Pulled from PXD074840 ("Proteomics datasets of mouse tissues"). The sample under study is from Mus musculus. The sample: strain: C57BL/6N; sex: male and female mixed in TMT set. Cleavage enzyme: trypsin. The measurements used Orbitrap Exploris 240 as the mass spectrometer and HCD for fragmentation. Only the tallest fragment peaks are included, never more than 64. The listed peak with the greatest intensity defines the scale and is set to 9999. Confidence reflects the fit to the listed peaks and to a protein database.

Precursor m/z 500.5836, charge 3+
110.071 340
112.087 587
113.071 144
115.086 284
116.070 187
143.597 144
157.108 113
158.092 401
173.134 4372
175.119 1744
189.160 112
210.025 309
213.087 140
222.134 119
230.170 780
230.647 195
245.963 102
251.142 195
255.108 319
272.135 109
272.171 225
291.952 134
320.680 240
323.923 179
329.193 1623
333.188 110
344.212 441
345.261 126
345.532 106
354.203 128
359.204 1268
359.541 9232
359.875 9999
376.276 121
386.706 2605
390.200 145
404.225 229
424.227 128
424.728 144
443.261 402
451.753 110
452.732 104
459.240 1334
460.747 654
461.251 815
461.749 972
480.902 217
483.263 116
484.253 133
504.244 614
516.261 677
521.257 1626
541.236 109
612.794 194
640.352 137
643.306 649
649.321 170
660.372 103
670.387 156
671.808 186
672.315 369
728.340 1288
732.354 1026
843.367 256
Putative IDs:
  (+229.16)-NDGPDDRPAGTR [very strong]
Monoisotopic mass: 1498.7327 Da | Mass error: -2.5 ppm | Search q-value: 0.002 | Neutral mass: 1498.729 Da | Cleavage: one end was not made by the enzyme | Residues whose order the peaks leave open: P4-D5
Annotated peaks:
imm(R-NH3): 112.087
y(1)-H2O: 157.108
y(1)-NH3: 158.092
y(1): 175.119
intact tag: 230.170
y(5)^2: 251.142
y(6)-NH3^2: 320.680
y(6)^2: 329.193
y(3): 333.188
b(1): 344.212
y(7)^2: 386.706
y(4): 404.225
b(2): 459.240
y(5)-H2O: 483.263
y(5)-NH3: 484.253
b(3): 516.261
y(10)^2: 521.257
b(10)^2: 612.794
y(6)-NH3: 640.352
b(5): 728.340
b(6): 843.367